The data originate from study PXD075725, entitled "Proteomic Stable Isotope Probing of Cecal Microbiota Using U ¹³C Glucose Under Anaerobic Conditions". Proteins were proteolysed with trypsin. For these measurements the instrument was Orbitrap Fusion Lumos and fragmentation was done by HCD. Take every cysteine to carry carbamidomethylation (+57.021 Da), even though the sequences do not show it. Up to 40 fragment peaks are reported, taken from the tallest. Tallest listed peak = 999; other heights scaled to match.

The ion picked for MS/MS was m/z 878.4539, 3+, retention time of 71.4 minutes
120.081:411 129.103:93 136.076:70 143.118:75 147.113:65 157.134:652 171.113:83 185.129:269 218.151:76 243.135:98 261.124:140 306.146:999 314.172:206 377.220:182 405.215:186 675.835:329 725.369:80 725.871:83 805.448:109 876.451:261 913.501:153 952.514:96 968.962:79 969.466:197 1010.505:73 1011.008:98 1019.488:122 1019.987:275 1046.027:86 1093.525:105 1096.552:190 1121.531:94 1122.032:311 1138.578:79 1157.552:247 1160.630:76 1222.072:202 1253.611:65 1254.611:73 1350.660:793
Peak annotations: 120.081 is immonium F; 129.103 is y1-H2O; 143.118 is a2; 147.113 is y1; 171.113 is b2; 1010.505 is y18++; 1011.008 is y18++ isotope; 1046.027 is y19++; 1096.552 is y20++; 1160.630 is y11
First choice: VATGLTADCTQLEIGDFPLKAVEGK, probability 90%
Modified residues: only the fixed ones | Formula: C115H189N29O39S | Mass error: -0.7 ppm | Matched intensity: 16% | Residues the ladder does not order: V1-A2, T3-L5, D8-I14, G15-G24
Probably co-isolated: TGFVPDADFPVIYGEK (2+, m/z 877.93): 306.146 is b3; 405.215 is b4; 805.448 is y7; 952.514 is y8; 1138.578 is y10; 1253.611 is y11; 1350.660 is y12